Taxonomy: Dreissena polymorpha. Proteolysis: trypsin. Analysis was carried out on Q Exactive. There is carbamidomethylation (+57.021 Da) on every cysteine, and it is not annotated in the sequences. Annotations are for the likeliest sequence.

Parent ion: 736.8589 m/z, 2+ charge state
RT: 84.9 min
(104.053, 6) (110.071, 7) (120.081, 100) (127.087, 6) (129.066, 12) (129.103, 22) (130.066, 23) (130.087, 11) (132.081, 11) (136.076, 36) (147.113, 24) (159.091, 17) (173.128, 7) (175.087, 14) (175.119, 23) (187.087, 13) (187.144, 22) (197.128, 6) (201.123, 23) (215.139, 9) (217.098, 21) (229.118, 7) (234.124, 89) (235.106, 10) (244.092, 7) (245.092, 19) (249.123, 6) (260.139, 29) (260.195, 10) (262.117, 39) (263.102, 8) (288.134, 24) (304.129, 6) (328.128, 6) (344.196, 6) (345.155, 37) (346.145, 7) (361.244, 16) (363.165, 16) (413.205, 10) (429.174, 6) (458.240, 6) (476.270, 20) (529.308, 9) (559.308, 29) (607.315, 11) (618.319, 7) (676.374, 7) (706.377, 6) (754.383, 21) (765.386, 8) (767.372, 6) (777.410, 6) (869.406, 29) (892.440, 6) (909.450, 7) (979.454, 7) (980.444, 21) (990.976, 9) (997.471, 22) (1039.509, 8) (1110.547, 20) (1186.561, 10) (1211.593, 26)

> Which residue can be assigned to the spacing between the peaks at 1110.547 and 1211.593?
The spacing comes out at 101.046. That corresponds to threonine (T), residue mass 101.048.

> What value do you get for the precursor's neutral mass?
Using (m/z − 1.00728) × 2, the mass is 1471.703 Da.

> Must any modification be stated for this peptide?
None to report.

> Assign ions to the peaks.
mz,ion
147.113,y1 +K
260.195,y2 +L
361.244,y3 +T
476.270,y4 +D
607.315,y5 +M
754.383,y6 +F
869.406,y7 +D
997.471,y8 +Q
1110.547,y9 +L
1211.593,y10 +T
262.117,b2 +NF
363.165,b3 +T
129.103,y1-H2O
130.087,y1-NH3
979.454,y8-H2O
980.444,y8-NH3
245.092,b2-NH3
345.155,b3-H2O
346.145,b3-NH3
458.240,b4-H2O
234.124,a2
187.144,internal-TL-CO
197.128,internal-TL-H2O
215.139,internal-TL
235.106,internal-DF-CO
244.092,internal-QD
249.123,internal-FT
263.102,internal-DF
104.053,immonium M
120.081,immonium F

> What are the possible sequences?
NFTLQDFMDTLK, 99%